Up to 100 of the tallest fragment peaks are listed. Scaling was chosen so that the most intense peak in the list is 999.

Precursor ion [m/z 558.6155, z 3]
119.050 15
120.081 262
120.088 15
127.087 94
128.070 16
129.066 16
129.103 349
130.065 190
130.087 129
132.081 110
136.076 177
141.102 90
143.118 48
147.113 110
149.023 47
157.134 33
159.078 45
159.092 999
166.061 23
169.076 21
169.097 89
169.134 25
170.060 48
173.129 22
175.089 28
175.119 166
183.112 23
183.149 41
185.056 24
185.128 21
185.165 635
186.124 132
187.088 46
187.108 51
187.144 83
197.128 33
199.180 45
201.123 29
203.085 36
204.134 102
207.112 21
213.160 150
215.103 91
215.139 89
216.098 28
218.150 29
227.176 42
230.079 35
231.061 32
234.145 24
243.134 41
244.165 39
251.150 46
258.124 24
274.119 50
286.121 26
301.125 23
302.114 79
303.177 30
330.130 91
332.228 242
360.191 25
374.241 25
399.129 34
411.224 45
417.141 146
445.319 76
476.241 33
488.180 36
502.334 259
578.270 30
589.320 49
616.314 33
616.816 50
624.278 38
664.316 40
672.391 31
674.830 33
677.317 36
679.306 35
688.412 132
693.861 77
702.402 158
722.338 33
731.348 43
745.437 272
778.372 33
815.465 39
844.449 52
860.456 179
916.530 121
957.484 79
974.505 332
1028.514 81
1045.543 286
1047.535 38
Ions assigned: 159.092 is Imm-W, 185.165 is a(2), 129.103 is y(1)-H2O, 974.505 is y(8), 1045.543 is y(9), 745.437 is y(6), 502.334 is y(4), 332.228 is y(2), 860.456 is y(7), 213.160 is b(2), 417.141 is internal DDW, 688.412 is y(5), 130.087 is y(1)-NH3, 147.113 is y(1), 215.103 is internal VD, 330.130 is internal VDD, 1028.514 is y(9)-NH3, 957.484 is y(8)-NH3, 302.114 is internal DW, 187.108 is internal VD-CO, 616.816 is y(10)^2 13C, 274.119 is internal DW-CO, 731.348 is y(12)^2, 488.180 is internal DDWA, 230.079 is internal ND, 616.314 is y(10)^2, 722.338 is y(12)-H2O^2, 231.061 is internal DD, 258.124 is internal WA
First choice: IVDDWANDGWGLK[+57.0215]K
Certainty: moderate, 65%
Competing matches: IVDDWANDGWGLKK[+57.0215], very low, 10%
The peaks do not settle the modification site.
Measured neutral mass: 1672.825 Da

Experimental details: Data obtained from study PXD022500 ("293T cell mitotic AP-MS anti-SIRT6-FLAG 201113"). This one is from Homo sapiens. Conditions of this sample: strain: HEK293T; material: cells; treatment: paclitaxel (mitotic arrest); time: mitosis; medium: DMEM with 10% fetal bovine serum; extract: anti-FLAG immunoprecipitation, in-gel digest. Digestion: trypsin. Spectra were recorded on Q Exactive HF using HCD fragmentation.